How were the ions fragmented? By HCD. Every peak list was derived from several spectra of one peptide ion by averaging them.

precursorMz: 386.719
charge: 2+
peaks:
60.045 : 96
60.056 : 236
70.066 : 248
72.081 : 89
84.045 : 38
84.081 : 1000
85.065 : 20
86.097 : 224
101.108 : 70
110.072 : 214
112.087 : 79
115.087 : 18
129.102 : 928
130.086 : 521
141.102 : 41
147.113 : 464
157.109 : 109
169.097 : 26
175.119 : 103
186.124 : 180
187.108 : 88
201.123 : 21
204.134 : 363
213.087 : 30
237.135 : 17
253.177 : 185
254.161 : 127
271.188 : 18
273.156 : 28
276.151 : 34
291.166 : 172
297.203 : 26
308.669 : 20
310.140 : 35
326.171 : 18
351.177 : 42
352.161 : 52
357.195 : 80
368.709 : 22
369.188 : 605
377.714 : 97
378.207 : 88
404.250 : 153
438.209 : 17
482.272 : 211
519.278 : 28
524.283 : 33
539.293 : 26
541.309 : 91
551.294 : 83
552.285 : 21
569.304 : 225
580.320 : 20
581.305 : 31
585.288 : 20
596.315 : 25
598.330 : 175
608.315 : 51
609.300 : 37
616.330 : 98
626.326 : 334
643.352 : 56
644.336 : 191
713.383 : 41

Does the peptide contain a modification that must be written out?
Nope.

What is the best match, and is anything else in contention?
RPDLSGK
ID confidence: 99%

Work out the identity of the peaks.
60.05 imm. S, 70.07 imm. P, 84.08 imm. K-NH3, 86.10 imm. L/I, 101.11 imm. K, 112.09 imm. R-NH3, 129.10 y1-H2O, 130.09 y1-NH3, 147.11 y1, 186.12 y2-H2O, 187.11 y2-NH3, 201.12 int LS, 204.13 y2, 213.09 int PD, 237.14 b2-NH3, 254.16 b2, 273.16 y3-H2O, 276.15 b5-H2O++, 291.17 y3, 308.67 y6++, 326.17 int PDL, 351.18 b3-H2O, 352.16 b3-NH3, 369.19 b3, 377.71 precursor-H2O++, 378.21 precursor-NH3++, 404.25 y4, 482.27 b4, 519.28 y5, 541.31 a5, 551.29 b5-H2O, 569.30 b5, 598.33 a6, 608.32 b6-H2O, 609.30 b6-NH3, 616.33 y6, 626.33 b6

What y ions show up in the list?
y1, y2, y3, y4, y5 and y6.

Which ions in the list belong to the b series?
b2, b3, b4, b5 and b6.

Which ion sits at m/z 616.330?
The ion observed at m/z 616.330 is y6. It represents the last 6 residues (PDLSGK), charge 1+.